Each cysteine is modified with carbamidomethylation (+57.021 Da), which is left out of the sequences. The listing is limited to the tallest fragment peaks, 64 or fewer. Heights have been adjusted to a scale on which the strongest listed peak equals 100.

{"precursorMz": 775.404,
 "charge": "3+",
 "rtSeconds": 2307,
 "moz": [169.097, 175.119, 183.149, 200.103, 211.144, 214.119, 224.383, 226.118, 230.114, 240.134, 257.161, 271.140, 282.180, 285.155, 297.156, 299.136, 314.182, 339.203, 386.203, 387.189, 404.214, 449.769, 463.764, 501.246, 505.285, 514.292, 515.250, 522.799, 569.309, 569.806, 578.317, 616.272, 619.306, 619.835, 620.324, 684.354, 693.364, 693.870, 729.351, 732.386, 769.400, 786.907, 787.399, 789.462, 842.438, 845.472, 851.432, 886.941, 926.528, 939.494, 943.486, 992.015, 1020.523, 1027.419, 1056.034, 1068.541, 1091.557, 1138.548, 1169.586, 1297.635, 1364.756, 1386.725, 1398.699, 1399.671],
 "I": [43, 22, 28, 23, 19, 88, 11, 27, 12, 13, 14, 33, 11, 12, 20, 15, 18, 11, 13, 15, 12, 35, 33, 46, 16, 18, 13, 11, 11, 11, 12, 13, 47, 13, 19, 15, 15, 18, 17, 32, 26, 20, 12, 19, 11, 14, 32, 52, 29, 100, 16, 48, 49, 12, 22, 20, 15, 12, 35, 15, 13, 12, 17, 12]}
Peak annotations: y3 +QEK 404.21, y5 +SQ 619.31, y6 +L 732.39, y7 +I 845.47, y11 1386.73, y11++ 693.87, y13++ +AD 786.91, y14++ +E 851.43, y15++ +A 886.94, y16++ +L 943.49, y17++ +P 992.02, y18++ +G 1020.52, y19++ +A 1056.03, y20++ +A 1091.56, b3 +AAA 214.12, b4 +A 285.16, y3-H2O 386.20, y3-NH3 387.19, y4-NH3 515.25, a4 257.16, precursor-H2O+++ 769.40, AAG internal 200.10, AGP internal 226.12, AAAG internal 271.14, PLA internal 282.18, AAGP internal 297.16, AGPL internal 339.20
Candidate sequences:
1. AAAAGPLAEADRQQEILSQQEK	99%
PTMs: none | Elemental formula: C97H162N30O36 | Monoisotopic mass: 2323.1768 Da | Intensity explained: 47% | Cleavages seen: 13 of 21 | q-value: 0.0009 | Precursor neutral mass: 2323.190 Da | Order not fixed by the main ion series: A10-D11, R12-E15, S18-Q19, Q20-K22

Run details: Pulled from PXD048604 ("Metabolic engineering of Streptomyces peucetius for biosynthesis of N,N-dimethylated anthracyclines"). The biological source of the sample is Streptomyces peucetius subsp. caesius. Peptides were produced with trypsin as the protease. Measured on Q Exactive HF (HCD).